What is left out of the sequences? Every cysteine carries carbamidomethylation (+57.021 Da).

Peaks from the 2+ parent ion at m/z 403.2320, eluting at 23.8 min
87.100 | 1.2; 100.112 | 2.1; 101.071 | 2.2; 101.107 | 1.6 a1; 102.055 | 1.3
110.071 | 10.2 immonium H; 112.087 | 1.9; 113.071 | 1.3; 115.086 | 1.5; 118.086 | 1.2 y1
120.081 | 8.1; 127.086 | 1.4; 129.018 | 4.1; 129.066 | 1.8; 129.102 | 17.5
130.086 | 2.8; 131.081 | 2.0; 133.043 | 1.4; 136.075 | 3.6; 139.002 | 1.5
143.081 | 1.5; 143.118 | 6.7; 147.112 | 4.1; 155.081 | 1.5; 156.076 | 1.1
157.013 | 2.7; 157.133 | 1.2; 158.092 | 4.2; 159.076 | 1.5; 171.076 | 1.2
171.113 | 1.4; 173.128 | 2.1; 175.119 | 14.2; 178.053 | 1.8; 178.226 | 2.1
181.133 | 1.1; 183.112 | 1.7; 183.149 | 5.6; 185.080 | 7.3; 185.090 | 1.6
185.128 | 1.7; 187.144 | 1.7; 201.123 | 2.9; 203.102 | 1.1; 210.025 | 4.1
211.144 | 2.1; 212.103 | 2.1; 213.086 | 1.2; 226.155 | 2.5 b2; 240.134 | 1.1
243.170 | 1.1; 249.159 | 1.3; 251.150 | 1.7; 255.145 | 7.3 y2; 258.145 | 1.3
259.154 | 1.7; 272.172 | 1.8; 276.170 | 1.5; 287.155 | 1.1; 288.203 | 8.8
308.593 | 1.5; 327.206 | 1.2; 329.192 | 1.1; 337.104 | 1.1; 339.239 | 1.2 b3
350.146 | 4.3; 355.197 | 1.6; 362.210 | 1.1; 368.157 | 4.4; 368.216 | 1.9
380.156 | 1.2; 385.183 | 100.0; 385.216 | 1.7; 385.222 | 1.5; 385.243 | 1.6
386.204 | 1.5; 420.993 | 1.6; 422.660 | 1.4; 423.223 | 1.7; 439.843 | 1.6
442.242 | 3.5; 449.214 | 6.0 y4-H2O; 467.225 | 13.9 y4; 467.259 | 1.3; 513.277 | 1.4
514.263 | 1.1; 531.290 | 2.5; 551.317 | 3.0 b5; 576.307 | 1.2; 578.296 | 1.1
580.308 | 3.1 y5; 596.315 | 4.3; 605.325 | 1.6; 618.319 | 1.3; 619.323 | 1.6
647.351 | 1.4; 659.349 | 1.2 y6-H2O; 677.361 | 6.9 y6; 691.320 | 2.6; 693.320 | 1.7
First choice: KPLPDHV [95%]
Mass error: +0.1 ppm | Share of listed intensity explained: 15% | Backbone bonds with an ion: 5 of 6 | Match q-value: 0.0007 | Protein: Small ribosomal subunit protein uS3 (RPS3, P23396) | Residues: 202-208 | Taxon: Homo sapiens | Order not shown by the fragments: P4-D5

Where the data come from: The sample was prepared from Homo sapiens. Digestion enzyme: trypsin. Acquisition: HCD on Orbitrap Fusion Lumos.